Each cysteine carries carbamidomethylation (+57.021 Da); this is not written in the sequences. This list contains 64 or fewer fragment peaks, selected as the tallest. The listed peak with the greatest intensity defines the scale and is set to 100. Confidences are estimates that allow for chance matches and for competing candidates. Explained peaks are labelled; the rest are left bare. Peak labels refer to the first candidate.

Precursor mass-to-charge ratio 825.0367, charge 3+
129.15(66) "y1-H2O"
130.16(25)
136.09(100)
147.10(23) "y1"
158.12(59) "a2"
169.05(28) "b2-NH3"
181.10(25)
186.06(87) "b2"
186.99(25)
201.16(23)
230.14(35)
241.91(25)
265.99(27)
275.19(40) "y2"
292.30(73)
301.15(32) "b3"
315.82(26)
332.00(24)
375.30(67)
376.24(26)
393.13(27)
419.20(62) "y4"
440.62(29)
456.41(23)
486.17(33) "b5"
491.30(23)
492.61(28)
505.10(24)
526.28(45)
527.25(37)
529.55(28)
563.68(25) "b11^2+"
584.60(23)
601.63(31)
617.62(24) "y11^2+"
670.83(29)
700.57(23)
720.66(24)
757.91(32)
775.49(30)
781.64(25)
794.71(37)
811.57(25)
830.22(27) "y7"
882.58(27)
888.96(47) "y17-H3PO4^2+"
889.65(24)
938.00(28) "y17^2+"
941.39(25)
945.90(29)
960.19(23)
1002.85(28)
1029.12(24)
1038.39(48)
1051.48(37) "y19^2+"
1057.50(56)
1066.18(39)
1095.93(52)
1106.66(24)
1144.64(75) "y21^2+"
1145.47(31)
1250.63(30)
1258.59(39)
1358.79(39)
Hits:
* NADANLGVEKIDSNDSS[Phospho]EDGSKK, probability 0.40
* NADANLGVEKIDS[Phospho]NDSSEDGSKK, probability 0.30
* NADANLGVEKIDSNDS[Phospho]SEDGSKK, probability 0.25
Species: Saccharomyces cerevisiae
Measured neutral mass: 2472.088 Da

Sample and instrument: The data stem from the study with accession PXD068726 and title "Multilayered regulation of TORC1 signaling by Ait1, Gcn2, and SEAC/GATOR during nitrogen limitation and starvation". Organism: Saccharomyces cerevisiae. The study examines how the TORC1 regulators Ait1, Gcn2 and SEAC/GATOR tune TORC1 signalling in budding yeast as cells shift from glutamine to proline medium and then to complete nitrogen starvation. Phosphoproteomics, with total protein measured from the enrichment flow-through, is compared across mutant strains and nitrogen conditions. Digestion: trypsin. Spectra from Orbitrap Fusion Lumos. Fragment m/z values are accurate only to about 0.5.